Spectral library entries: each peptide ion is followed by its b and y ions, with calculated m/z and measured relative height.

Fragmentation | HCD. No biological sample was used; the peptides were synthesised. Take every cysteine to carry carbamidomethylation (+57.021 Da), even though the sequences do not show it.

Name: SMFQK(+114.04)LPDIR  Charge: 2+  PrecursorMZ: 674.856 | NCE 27
• 175.119, 120 (y1)
• 219.080, 220 (b2)
• 288.203, 779 (y2)
• 366.148, 120 (b3)
• 492.285, 120 (y7 2+)
• 494.207, 70 (b4)
• 500.283, 999 (y4)
• 565.819, 549 (y8 2+)
• 613.367, 519 (y5)
• 631.340, 250 (y9 2+)
• 736.345, 200 (b5)
• 849.429, 410 (b6)
• 855.505, 460 (y6)
• 983.563, 250 (y7)
• 1061.508, 80 (b8)
• 1130.632, 220 (y8)

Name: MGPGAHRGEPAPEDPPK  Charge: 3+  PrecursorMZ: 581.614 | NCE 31
• 147.113, 70 (y1)
• 189.069, 40 (b2)
• 244.166, 150 (y2)
• 341.218, 999 (y3)
• 447.206, 70 (b9 2+)
• 456.245, 20 (y4)
• 495.732, 20 (b10 2+)
• 531.251, 90 (b11 2+)
• 644.299, 20 (b13 2+)
• 665.331, 40 (y12 2+)
• 682.341, 90 (y6)
• 700.849, 20 (y13 2+)
• 701.812, 410 (b14 2+)
• 729.360, 80 (y14 2+)
• 764.362, 30 (b8)
• 777.887, 110 (y15 2+)
• 806.397, 150 (y16 2+)
• 850.430, 30 (y8)
• 893.405, 60 (b9)
• 1061.495, 60 (b11)

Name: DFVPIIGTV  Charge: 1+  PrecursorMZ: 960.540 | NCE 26
• 362.171, 190 (b3)
• 389.239, 140 (y4)
• 459.224, 549 (b4)
• 572.308, 819 (b5)
• 599.376, 999 (y6)
• 685.392, 779 (b6)
• 742.413, 180 (b7)
• 843.461, 230 (b8)

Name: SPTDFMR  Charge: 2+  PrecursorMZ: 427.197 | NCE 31
• 175.119, 140 (y1)
• 185.092, 170 (b2)
• 286.140, 10 (b3)
• 306.159, 60 (y2)
• 383.681, 460 (y6 2+)
• 401.167, 20 (b4)
• 453.228, 470 (y3)
• 568.255, 519 (y4)
• 669.302, 999 (y5)
• 679.276, 150 (b6)
• 766.355, 90 (y6)

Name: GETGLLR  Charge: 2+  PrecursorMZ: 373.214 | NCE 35
• 175.119, 659 (y1)
• 187.071, 370 (b2)
• 288.203, 529 (y2)
• 401.287, 310 (y3)
• 458.309, 959 (y4)
• 559.356, 999 (y5)

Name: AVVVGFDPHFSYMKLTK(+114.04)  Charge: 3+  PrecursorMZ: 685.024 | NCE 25
• 171.113, 260 (b2)
• 261.156, 60 (y1)
• 270.181, 280 (b3)
• 362.203, 50 (y2)
• 369.250, 60 (b4)
• 426.271, 20 (b5)
• 475.287, 20 (y3)
• 634.826, 30 (y9 2+)
• 683.353, 490 (y10 2+)
• 740.866, 40 (y11 2+)
• 814.401, 130 (y12 2+)
• 842.911, 999 (y13 2+)
• 846.434, 20 (b15 2+)
• 892.445, 759 (y14 2+)
• 941.980, 529 (y15 2+)
• 984.518, 40 (y7)
• 1131.587, 40 (y8)
• 1365.698, 30 (y10)

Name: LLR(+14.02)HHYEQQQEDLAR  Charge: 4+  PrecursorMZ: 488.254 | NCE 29
• 175.119, 250 (y1)
• 180.124, 20 (y3 2+)
• 246.156, 569 (y2)
• 321.843, 20 (b7 3+)
• 336.209, 110 (b5 2+)
• 359.240, 569 (y3)
• 364.530, 130 (b8 3+)
• 397.292, 50 (b3)
• 407.216, 120 (b9 3+)
• 417.740, 180 (b6 2+)
• 449.902, 10 (b10 3+)
• 474.267, 979 (y4)
• 482.262, 569 (b7 2+)
• 492.916, 10 (b11 3+)
• 534.351, 80 (b4)
• 546.291, 999 (b8 2+)
• 603.310, 799 (y5)
• 610.320, 839 (b9 2+)
• 671.410, 200 (b5)
• 674.349, 210 (b10 2+)
• 731.368, 170 (y6)
• 796.384, 60 (b12 2+)
• 834.473, 90 (b6)
• 963.516, 60 (b7)
• 1091.574, 20 (b8)

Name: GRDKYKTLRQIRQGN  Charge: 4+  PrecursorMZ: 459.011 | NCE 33
• 133.061, 61 (y1)
• 214.130, 61 (b2)
• 310.661, 143 (b5 2+)
• 329.157, 387 (b3)
• 373.552, 41 (b9 3+)
• 374.709, 265 (b6 2+)
• 405.242, 41 (y10 3+)
• 416.239, 41 (b10 3+)
• 425.233, 20 (b7 2+)
• 436.246, 20 (y7 2+)
• 453.933, 61 (b11 3+)
• 457.252, 408 (b4)
• 459.597, 82 (y11 3+)
• 474.242, 41 (y4)
• 492.789, 163 (y8 2+)
• 502.295, 184 (y12 3+)
• 505.967, 41 (b12 3+)
• 543.312, 999 (y9 2+)
• 567.660, 41 (b14 3+)
• 587.326, 20 (y5)
• 607.360, 612 (y10 2+)
• 620.315, 122 (b5)
• 688.891, 204 (y11 2+)
• 715.385, 20 (y6)

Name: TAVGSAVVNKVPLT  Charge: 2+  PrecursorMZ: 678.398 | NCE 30
• 120.066, 70 (y1)
• 173.092, 480 (b2)
• 233.150, 80 (y2)
• 272.160, 140 (b3)
• 329.182, 60 (b4)
• 330.202, 999 (y3)
• 416.214, 40 (b5)
• 429.271, 60 (y4)
• 464.267, 60 (b10 2+)
• 487.251, 140 (b6)
• 513.801, 20 (b11 2+)
• 557.366, 40 (y5)
• 562.327, 30 (b12 2+)
• 586.320, 150 (b7)
• 671.409, 90 (y6)
• 685.388, 70 (b8)
• 770.477, 120 (y7)
• 799.431, 30 (b9)
• 869.545, 80 (y8)
• 927.526, 120 (b10)
• 940.583, 50 (y9)
• 1026.594, 599 (b11)
• 1027.615, 270 (y10)
• 1084.636, 100 (y11)
• 1183.704, 10 (y12)

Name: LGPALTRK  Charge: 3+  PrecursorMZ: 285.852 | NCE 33
• 147.113, 100 (y1)
• 171.113, 90 (b2)
• 303.214, 40 (y2)
• 343.221, 60 (y6 2+)
• 404.262, 360 (y3)
• 517.346, 490 (y4)
• 588.383, 999 (y5)

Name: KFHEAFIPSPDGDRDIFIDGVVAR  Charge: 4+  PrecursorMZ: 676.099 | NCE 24
• 175.119, 10 (y1)
• 246.156, 10 (y2)
• 307.158, 10 (b5 2+)
• 308.674, 10 (y6 2+)
• 345.224, 50 (y3)
• 365.216, 20 (y7 2+)
• 380.692, 120 (b6 2+)
• 437.235, 589 (b7 2+)
• 444.293, 10 (y4)
• 485.761, 70 (b8 2+)
• 501.314, 120 (y5)
• 529.277, 110 (b9 2+)
• 548.950, 260 (y15 3+)
• 610.311, 749 (y17 3+)
• 613.309, 30 (b5)
• 616.341, 160 (y6)
• 630.857, 20 (y11 2+)
• 648.006, 30 (y18 3+)
• 658.323, 10 (b17 3+)
• 716.881, 100 (y13 2+)
• 729.425, 30 (y7)
• 760.378, 250 (b6)
• 774.394, 50 (y14 2+)
• 822.921, 659 (y15 2+)
• 858.431, 20 (y23 3+)
• 866.437, 190 (y16 2+)
• 873.462, 559 (b7)
• 876.494, 20 (y8)
• 913.447, 40 (b16 2+)
• 914.963, 999 (y17 2+)
• 986.981, 60 (b17 2+)
• 1057.547, 50 (b9)